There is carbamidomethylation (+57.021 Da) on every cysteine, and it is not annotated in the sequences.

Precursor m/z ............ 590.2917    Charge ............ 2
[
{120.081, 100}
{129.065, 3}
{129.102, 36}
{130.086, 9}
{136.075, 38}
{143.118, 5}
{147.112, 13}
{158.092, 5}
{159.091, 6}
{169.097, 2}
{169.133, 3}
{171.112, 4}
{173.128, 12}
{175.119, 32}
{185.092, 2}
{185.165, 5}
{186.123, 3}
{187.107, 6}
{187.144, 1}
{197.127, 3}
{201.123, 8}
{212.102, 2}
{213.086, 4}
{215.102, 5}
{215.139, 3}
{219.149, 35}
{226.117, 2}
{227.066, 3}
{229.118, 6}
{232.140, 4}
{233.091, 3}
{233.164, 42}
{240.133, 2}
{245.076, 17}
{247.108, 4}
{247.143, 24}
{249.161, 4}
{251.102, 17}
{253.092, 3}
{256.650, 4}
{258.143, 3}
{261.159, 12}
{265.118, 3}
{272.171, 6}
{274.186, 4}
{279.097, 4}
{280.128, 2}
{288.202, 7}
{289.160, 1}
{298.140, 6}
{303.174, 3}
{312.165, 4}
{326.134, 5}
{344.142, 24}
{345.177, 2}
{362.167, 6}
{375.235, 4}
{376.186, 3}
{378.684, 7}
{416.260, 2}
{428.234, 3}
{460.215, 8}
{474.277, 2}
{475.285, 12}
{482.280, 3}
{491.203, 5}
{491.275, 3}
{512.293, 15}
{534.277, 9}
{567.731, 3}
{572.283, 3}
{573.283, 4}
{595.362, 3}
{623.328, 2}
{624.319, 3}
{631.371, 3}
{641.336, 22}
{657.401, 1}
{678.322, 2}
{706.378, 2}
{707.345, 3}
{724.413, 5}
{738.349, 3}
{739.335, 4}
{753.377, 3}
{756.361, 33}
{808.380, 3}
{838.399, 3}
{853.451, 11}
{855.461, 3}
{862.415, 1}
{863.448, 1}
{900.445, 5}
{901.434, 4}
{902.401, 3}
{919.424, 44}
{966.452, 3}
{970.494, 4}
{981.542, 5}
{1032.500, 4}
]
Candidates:
#1 FLYN[Deamidated]EHTVR (prob. 99%)
Modifications: deamidation on N4; Elemental formula: C54H78N14O16; Monoisotopic mass: 1178.5720 Da; Precursor error: -2.7 ppm; Bonds covered: 8 of 8; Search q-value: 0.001
Assigned peaks:
ion	m/z
Imm-F	120.08
Imm-Y	136.08
y1-NH3	158.09
internal TV-CO	173.13
y1	175.12
internal TV	201.12
internal N[Deamidated]E-H2O	227.07
a2	233.16
internal N[Deamidated]E	245.08
internal YN[Deamidated]-CO	251.10
y4(2+)	256.65
b2	261.16
y2	274.19
internal YN[Deamidated]	279.10
y5-H2O(2+)	312.17
y3	375.24
y6(2+)	378.68
y7(2+)	460.22
y4	512.29
y5-H2O	623.33
y5	641.34
y6-H2O	738.35
y6-NH3	739.34
y6	756.36
y7-NH3	902.40
y7	919.42
y8	1032.50

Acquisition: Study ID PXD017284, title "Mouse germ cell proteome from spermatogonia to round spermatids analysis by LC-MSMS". The sample comes from Mus musculus. Sample details: material: male germ cells; time: round spermatids; fraction: fraction 1. The protease here was trypsin. Mass spectrometer: Q Exactive HF. Fragmentation method: HCD.